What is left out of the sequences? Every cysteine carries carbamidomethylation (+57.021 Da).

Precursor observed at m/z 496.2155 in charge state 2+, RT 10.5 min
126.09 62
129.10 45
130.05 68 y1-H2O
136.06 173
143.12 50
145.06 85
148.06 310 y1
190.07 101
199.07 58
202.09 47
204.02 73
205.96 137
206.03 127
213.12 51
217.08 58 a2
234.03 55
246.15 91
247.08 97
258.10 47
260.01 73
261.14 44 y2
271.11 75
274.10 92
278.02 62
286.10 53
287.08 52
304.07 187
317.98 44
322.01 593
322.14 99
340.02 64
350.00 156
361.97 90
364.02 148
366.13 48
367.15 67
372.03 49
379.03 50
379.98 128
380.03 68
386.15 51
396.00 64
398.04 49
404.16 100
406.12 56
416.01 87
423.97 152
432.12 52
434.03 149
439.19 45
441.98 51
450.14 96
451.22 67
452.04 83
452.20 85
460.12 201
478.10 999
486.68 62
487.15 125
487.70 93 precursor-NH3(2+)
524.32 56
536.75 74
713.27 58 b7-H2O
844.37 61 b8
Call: DEEQATGLE
Estimated confidence: fairly confident
Next best: n/a
Monoisotopic mass: 990.4142 Da; Mass error: +2.3 ppm; Intensity explained: 10%; Bonds covered: 2 of 8; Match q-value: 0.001; Protein: Cytochrome c oxidase subunit 5B, mitochondrial (COX5B, P10606); Residues: 40-48; Species: Homo sapiens; Observed mass: 990.416 Da; Order not fixed by the main ion series: D1-G7

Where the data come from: Biological source: Homo sapiens. Sample conditions: strain: A375; material: melanoma cells; genotype: wild type; extract: MHC class I immunopeptides (mild acid elution); method: Orbitrap Astral, data dependent acquisition. Take into account that no protease digestion was applied to these peptides. Peptides were fragmented with HCD.